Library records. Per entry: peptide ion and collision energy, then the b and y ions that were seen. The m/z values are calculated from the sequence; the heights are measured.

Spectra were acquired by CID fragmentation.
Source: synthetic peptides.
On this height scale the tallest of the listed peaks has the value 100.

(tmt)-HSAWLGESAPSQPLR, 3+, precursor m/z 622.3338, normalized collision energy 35
349.203 | 18 "y(6)++"
356.192 | 5 "b(4)++"
385.256 | 13 "y(3)"
412.734 | 10 "b(5)++"
428.238 | 1 "y(8)++"
441.245 | 6 "b(6)++"
492.759 | 1 "y(9)++"
505.766 | 24 "b(7)++"
513.314 | 3 "y(4)"
521.270 | 2 "y(10)++"
525.298 | 3 "b(3)"
549.282 | 20 "b(8)++"
577.812 | 2 "y(11)++"
584.801 | 46 "b(9)++"
600.346 | 14 "y(5)"
633.327 | 1 "b(10)++"
676.843 | 2 "b(11)++"
697.399 | 100 "y(6)"
711.378 | 5 "b(4)"
740.873 | 18 "b(12)++"
768.436 | 9 "y(7)"
824.462 | 4 "b(5)"
845.941 | 7 "b(14)++"
855.468 | 14 "y(8)"
881.483 | 2 "b(6)"
984.511 | 2 "y(9)"
1010.526 | 1 "b(7)"
1041.532 | 5 "y(10)"
1168.595 | 5 "b(9)"

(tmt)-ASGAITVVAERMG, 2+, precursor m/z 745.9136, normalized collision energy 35
301.207 | 20 "b(1)"
363.181 | 26 "y(3)"
388.239 | 10 "b(2)"
431.726 | 1 "y(8)++"
445.261 | 15 "b(3)"
488.268 | 12 "y(9)++"
492.223 | 5 "y(4)"
516.298 | 40 "b(4)"
523.787 | 2 "y(10)++"
552.298 | 3 "y(11)++"
563.261 | 18 "y(5)"
595.814 | 9 "y(12)++"
629.382 | 59 "b(5)"
642.877 | 100 "b(11)++"
662.329 | 21 "y(6)"
708.398 | 46 "b(12)++"
730.430 | 35 "b(6)"
761.397 | 12 "y(7)"
829.498 | 60 "b(7)"
862.445 | 35 "y(8)"
928.567 | 43 "b(8)"
975.529 | 21 "y(9)"
999.604 | 18 "b(9)"
1046.566 | 9 "y(10)"
1103.588 | 20 "y(11)"
1128.646 | 23 "b(10)"
1190.620 | 43 "y(12)"

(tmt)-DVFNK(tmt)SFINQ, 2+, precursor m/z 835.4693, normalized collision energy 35
345.197 | 10 "b(1)"
444.266 | 5 "b(2)"
531.821 | 9 "b(5)++"
575.337 | 13 "b(6)++"
591.334 | 5 "b(3)"
648.871 | 34 "b(7)++"
705.377 | 57 "b(4)"
762.435 | 100 "b(9)++"
965.562 | 5 "y(6)"
1062.635 | 5 "b(5)"
1079.605 | 6 "y(7)"
1149.667 | 3 "b(6)"
1226.673 | 7 "y(8)"
1296.735 | 4 "b(7)"
1325.741 | 6 "y(9)"
1409.819 | 5 "b(8)"

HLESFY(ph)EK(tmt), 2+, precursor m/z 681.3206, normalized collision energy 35
234.116 | 2 "b(4)++"
251.150 | 53 "b(2)"
376.276 | 40 "y(1)"
380.193 | 19 "b(3)"
429.165 | 1 "b(6)++"
448.212 | 4 "y(4)++"
467.225 | 8 "b(4)"
491.728 | 12 "y(5)++"
493.686 | 10 "b(7)++"
505.318 | 19 "y(2)"
556.249 | 3 "y(6)++"
612.791 | 16 "y(7)++"
614.293 | 21 "b(5)"
748.348 | 31 "y(3)"
857.323 | 12 "b(6)"
895.416 | 31 "y(4)"
982.448 | 100 "y(5)"
986.366 | 30 "b(7)"
1111.491 | 28 "y(6)"
1224.575 | 8 "y(7)"

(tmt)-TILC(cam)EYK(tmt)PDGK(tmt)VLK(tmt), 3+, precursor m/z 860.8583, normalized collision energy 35
331.218 | 4 "b(1)"
376.276 | 12 "y(1)"
444.302 | 2 "b(2)"
489.360 | 4 "y(2)"
501.857 | 30 "y(5)++"
557.386 | 6 "b(3)"
559.371 | 22 "y(6)++"
588.428 | 4 "y(3)"
607.897 | 6 "y(7)++"
683.894 | 14 "b(7)++"
717.417 | 4 "b(4)"
732.420 | 4 "b(8)++"
786.526 | 14 "y(8)++"
789.934 | 100 "b(9)++"
818.444 | 8 "b(10)++"
846.459 | 6 "b(5)"
868.058 | 2 "y(9)++"
932.579 | 4 "y(10)++"
945.686 | 4 "y(4)"
1002.708 | 20 "y(5)"
1012.594 | 6 "y(11)++"
1103.150 | 2 "b(13)++"
1117.734 | 2 "y(6)"
1125.679 | 4 "y(13)++"
1214.787 | 6 "y(7)"
1366.781 | 4 "b(7)"
1578.860 | 10 "b(9)"

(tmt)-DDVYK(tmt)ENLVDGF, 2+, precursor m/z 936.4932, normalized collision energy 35
345.197 | 2 "b(1)"
460.224 | 7 "b(2)"
559.292 | 2 "b(3)"
604.832 | 4 "b(6)++"
661.853 | 9 "b(7)++"
664.330 | 1 "y(6)"
718.395 | 19 "b(8)++"
722.356 | 4 "b(4)"
767.930 | 20 "b(9)++"
825.443 | 100 "b(10)++"
853.954 | 9 "b(11)++"
1150.631 | 2 "y(8)"
1208.656 | 2 "b(6)"
1313.694 | 3 "y(9)"
1412.762 | 5 "y(10)"
1527.789 | 2 "y(11)"

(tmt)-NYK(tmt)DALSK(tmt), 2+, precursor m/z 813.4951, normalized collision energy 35
344.213 | 6 "b(1)"
376.276 | 15 "y(1)"
463.308 | 15 "y(2)"
490.284 | 16 "b(4)++"
507.276 | 4 "b(2)"
525.803 | 6 "b(5)++"
560.361 | 3 "y(6)++"
576.392 | 8 "y(3)"
582.345 | 4 "b(6)++"
625.861 | 12 "b(7)++"
641.892 | 16 "y(7)++"
647.429 | 100 "y(4)"
762.456 | 21 "y(5)"
864.534 | 11 "b(3)"
979.561 | 97 "b(4)"
1050.598 | 9 "b(5)"
1119.714 | 7 "y(6)"
1163.682 | 15 "b(6)"
1250.714 | 10 "b(7)"
1282.777 | 5 "y(7)"

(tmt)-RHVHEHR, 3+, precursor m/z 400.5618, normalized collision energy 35
156.593 | 2 "y(2)++"
175.119 | 45 "y(1)"
193.639 | 1 "b(1)++"
221.114 | 1 "y(3)++"
262.169 | 3 "b(2)++"
289.643 | 8 "y(4)++"
311.703 | 3 "b(3)++"
312.178 | 44 "y(2)"
339.178 | 4 "y(5)++"
380.232 | 78 "b(4)++"
386.271 | 18 "b(1)"
407.707 | 2 "y(6)++"
441.220 | 7 "y(3)"
444.754 | 97 "b(5)++"
513.283 | 100 "b(6)++"
523.330 | 21 "b(2)"
578.279 | 7 "y(4)"
622.399 | 2 "b(3)"
677.348 | 2 "y(5)"
759.458 | 1 "b(4)"
888.500 | 3 "b(5)"

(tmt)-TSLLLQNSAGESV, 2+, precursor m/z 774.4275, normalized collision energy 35
331.218 | 4 "b(1)"
334.161 | 2 "y(3)"
391.182 | 8 "y(4)"
418.250 | 5 "b(2)"
462.219 | 9 "y(5)"
531.334 | 31 "b(3)"
549.251 | 15 "y(6)"
644.418 | 84 "b(4)"
663.294 | 81 "y(7)"
757.502 | 100 "b(5)"
791.353 | 26 "y(8)"
885.561 | 86 "b(6)"
904.437 | 44 "y(9)"
999.604 | 36 "b(7)"
1017.521 | 17 "y(10)"
1086.636 | 26 "b(8)"
1130.605 | 3 "y(11)"
1157.673 | 50 "b(9)"
1214.694 | 9 "b(10)"
1217.637 | 4 "y(12)"
1343.737 | 15 "b(11)"

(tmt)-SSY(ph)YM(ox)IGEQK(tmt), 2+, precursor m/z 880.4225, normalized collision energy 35
317.202 | 7 "b(1)"
376.276 | 100 "y(1)"
404.234 | 3 "b(2)"
475.763 | 43 "y(6)++"
504.334 | 33 "y(2)"
633.377 | 10 "y(3)"
647.264 | 3 "b(3)"
690.398 | 57 "y(4)"
722.325 | 3 "y(9)++"
803.482 | 32 "y(5)"
810.327 | 18 "b(4)"
950.518 | 8 "y(6)"
957.363 | 13 "b(5)"
1070.447 | 23 "b(6)"
1113.581 | 8 "y(7)"
1127.468 | 5 "b(7)"
1256.511 | 18 "b(8)"
1356.611 | 3 "y(8)"
1384.569 | 11 "b(9)"
1443.643 | 7 "y(9)"

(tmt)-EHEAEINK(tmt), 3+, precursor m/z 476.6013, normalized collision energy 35
245.663 | 3 "y(2)++"
248.639 | 5 "b(2)++"
302.205 | 6 "y(3)++"
313.161 | 21 "b(3)++"
348.679 | 30 "b(4)++"
359.213 | 3 "b(1)"
366.726 | 1 "y(4)++"
376.276 | 20 "y(1)"
402.245 | 2 "y(5)++"
413.201 | 100 "b(5)++"
469.743 | 20 "b(6)++"
490.319 | 69 "y(2)"
496.272 | 12 "b(2)"
526.764 | 10 "b(7)++"
535.296 | 2 "y(7)++"
603.403 | 23 "y(3)"
625.314 | 7 "b(3)"
696.351 | 6 "b(4)"
732.445 | 9 "y(4)"
803.482 | 2 "y(5)"
825.394 | 12 "b(5)"